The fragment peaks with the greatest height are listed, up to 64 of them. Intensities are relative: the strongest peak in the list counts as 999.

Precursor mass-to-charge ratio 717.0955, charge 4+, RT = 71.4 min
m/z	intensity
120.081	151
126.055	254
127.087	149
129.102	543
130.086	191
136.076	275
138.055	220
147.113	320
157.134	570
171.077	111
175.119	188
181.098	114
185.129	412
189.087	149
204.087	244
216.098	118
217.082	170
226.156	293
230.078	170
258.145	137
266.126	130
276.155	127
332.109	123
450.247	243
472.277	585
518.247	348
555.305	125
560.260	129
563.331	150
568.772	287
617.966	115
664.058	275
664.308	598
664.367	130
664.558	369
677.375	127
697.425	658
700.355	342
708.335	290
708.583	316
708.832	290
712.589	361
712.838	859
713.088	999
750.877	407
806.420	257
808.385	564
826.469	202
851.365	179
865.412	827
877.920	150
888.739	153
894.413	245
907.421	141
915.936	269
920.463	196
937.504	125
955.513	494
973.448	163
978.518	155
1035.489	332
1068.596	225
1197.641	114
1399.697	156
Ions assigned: 147.113 y1+ +K | 276.155 y2+ +E | 472.277 y4+ +PV | 697.425 y6+ +PK | 826.469 y7+ +E | 955.513 y8+ +E | 1068.596 y9+ +I | 1197.641 y10+ +E | 1399.697 y12+ +SD | 700.355 y12++ | 750.877 y13++ +T | 808.385 y14++ +D | 865.412 y15++ +N | 915.936 y16++ +T | 973.448 y17++ +D | 894.413 y24+++ | 185.129 b2+ +LA | 450.247 b5+ +GAH | 563.331 b6+ +I | 677.375 b7+ +N | 806.420 b8+ +E | 920.463 b9+ +N | 1035.489 b10+ +D | 518.247 b10++ | 568.772 b11++ +T | 129.102 y1-H2O+ | 130.086 y1-NH3+ | 258.145 y2-H2O+ | 937.504 y8-H2O+ | 907.421 y16-NH3++ | 560.260 b11-NH3++ | 157.134 a2+ | 712.589 parent-H2O++++ | 712.838 parent-NH3++++ | 171.077 int TS-H2O | 189.087 int TS | 216.098 int TN | 217.082 int DT | 226.156 int PK | 230.078 int ND | 266.126 int GAH | 332.109 int SDE | 713.088 parent-NH3++++ isotope
Candidates:
  LAGAHINENDTNDTSDEIEEPKPVEK, probability 0.99
Molecular formula: C119H189N33O49 | Monoisotopic mass: 2864.3312 Da | Precursor mass error: +7.6 ppm | Matched intensity: 74% | Cleavages seen: 19 of 25 | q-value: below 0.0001 | Protein match: Vacuolar protein sorting-associated protein 26 (101736916, A0A8R2AG03) | Residues: 374-399 | Measured neutral mass: 2864.353 Da

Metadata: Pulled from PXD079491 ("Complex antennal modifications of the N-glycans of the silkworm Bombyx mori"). Organism(s): Bombyx mori. Experimental condition: extract: HILIC glycopeptide enrichment, trypsin in-solution digest. Protease: trypsin. MS2 spectra: HCD, acquired on Q Exactive HF.